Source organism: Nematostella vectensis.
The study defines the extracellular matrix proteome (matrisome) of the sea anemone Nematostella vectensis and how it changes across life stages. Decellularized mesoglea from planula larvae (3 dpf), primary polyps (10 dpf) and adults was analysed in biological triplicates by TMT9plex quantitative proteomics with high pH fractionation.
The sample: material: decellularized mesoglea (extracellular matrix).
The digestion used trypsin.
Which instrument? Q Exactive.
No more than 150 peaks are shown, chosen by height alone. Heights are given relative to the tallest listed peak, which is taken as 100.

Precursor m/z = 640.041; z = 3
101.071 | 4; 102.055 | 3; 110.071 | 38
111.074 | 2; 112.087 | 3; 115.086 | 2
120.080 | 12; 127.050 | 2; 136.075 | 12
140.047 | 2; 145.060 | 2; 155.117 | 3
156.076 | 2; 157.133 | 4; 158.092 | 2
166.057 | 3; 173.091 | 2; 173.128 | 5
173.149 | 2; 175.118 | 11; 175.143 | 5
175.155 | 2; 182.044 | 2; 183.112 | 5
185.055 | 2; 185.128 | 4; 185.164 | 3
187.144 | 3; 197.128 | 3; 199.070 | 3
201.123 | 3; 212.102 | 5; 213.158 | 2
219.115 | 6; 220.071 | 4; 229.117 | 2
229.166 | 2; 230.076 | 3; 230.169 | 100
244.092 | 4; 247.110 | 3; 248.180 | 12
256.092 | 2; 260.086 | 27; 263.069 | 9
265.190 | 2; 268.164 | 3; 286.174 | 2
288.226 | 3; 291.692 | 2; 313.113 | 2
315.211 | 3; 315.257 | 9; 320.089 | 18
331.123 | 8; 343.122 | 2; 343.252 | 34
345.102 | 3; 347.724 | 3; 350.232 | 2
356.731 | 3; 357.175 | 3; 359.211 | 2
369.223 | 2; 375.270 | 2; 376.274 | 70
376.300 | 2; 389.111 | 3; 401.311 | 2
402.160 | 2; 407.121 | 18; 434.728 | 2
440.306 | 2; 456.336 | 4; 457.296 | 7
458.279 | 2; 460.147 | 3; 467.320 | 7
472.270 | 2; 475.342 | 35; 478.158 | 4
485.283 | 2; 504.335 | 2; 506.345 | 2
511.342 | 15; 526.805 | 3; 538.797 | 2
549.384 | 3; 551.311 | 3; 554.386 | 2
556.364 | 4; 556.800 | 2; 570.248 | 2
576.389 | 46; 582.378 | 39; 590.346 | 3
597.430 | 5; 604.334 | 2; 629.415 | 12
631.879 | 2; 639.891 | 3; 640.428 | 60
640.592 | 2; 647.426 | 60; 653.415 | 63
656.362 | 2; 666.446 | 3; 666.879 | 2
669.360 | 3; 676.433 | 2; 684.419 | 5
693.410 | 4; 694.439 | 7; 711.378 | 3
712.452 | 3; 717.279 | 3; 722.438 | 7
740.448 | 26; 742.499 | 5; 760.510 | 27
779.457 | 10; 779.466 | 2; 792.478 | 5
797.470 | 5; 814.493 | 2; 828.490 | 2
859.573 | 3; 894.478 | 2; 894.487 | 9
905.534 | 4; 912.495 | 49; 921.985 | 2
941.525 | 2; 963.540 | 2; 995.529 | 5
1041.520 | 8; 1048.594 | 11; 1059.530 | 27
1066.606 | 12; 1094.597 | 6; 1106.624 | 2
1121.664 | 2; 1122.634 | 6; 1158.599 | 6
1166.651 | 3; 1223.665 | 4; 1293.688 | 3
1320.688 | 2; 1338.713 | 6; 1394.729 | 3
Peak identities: 376.27 = y1 +K[TMT6plex], 475.34 = y2 +V, 576.39 = y3 +T, 647.43 = y4 +A, 760.51 = y5 +L, 859.57 = y6 +V, 343.25 = b1 +[TMT6plex]-L, 440.31 = b2 +P, 511.34 = b3 +A, 582.38 = b4 +A, 653.42 = b5 +A, 740.45 = b6 +S, 797.47 = b7 +G, 912.50 = b8 +D, 1059.53 = b9 +M[Oxidation], 1158.60 = b10 +V, 629.42 = y4-H2O, 315.21 = y4-H2O^2, 742.50 = y5-H2O, 722.44 = b6-H2O, 779.46 = b7-H2O, 894.49 = b8-H2O, 995.53 = b9-CH4SO, 1041.52 = b9-H2O, 1094.60 = b10-CH4SO, 315.26 = a1, 554.39 = a4, 712.45 = a6, 127.05 = int(SG-H2O), 145.06 = int(SG), 157.13 = int(LA-CO), 173.09 = int(AT), 173.13 = int(TV-CO), 183.11 = int(TV-H2O), 185.13 = int(LA), 185.16 = int(VL-CO), 201.12 = int(TV), 213.16 = int(VL), 219.12 = int(M[Oxidation]V-CO), 247.11 = int(M[Oxidation]V), 260.09 = int(SGD), 263.07 = int(DM[Oxidation]), 268.16 = int(LAT-H2O), 286.17 = int(LAT), 320.09 = int(GDM[Oxidation]), 331.12 = int(ASGD), 407.12 = int(SGDM[Oxidation]), 230.17 = intact tag
Possible peptides:
1) [TMT6plex]-LPAAASGDM[Oxidation]VLATVK[TMT6plex] (confidence 99%)
PTMs: a TMT 6/10/11-plex tag on the N-terminus, oxidation on M9 and a TMT 6/10/11-plex tag on K15
Matched intensity: 65%
Backbone bonds with an ion: 14 of 14
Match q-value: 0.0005
Taxon: Nematostella vectensis
Measured neutral mass: 1917.101 Da